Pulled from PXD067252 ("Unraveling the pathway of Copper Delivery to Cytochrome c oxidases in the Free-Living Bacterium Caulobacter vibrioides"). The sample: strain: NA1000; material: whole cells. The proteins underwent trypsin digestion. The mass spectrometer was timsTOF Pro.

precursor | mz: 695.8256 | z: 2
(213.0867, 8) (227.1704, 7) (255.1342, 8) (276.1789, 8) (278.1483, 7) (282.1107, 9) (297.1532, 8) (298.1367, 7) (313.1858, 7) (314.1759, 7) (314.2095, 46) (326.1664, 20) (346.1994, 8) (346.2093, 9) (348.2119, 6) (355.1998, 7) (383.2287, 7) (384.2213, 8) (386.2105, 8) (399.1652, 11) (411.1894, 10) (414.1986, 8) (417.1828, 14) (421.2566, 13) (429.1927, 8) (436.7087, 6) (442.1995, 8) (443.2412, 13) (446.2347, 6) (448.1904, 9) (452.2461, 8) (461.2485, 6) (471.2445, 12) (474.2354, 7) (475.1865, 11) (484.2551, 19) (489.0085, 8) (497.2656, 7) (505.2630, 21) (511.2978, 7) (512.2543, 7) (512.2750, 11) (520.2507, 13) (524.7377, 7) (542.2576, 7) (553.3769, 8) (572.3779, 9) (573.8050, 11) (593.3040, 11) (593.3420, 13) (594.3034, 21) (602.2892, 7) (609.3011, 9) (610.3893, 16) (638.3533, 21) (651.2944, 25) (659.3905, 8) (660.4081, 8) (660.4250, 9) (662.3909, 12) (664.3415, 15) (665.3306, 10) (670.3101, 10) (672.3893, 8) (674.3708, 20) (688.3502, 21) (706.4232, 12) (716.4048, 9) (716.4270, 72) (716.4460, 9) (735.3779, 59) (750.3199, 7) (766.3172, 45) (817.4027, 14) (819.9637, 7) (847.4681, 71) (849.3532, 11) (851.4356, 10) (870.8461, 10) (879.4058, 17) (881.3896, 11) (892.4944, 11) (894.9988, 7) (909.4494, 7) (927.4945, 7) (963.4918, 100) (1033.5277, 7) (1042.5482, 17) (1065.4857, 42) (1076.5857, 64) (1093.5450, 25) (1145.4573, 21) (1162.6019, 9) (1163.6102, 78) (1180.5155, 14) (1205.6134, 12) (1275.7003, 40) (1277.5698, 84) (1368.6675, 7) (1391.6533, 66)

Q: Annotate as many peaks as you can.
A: {"y4": 520.25, "y5": 651.29, "y6": 766.32, "y7": 879.41, "y8": 1065.49, "y9": 1180.52, "y10": 1277.57, "b3": 326.17, "b4": 512.25, "y8-NH3++": 524.74, "a4": 484.26}

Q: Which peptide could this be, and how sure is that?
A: IPDWLDMDMVR
Confidence: 99%
Close rivals: -
Another precursor seems to contribute: LLSLDMGSLIAGAK (2+, m/z 694.89): b3 314.21, y4 346.21, y6 572.38, y8 716.43, y9 847.47, y13 1275.70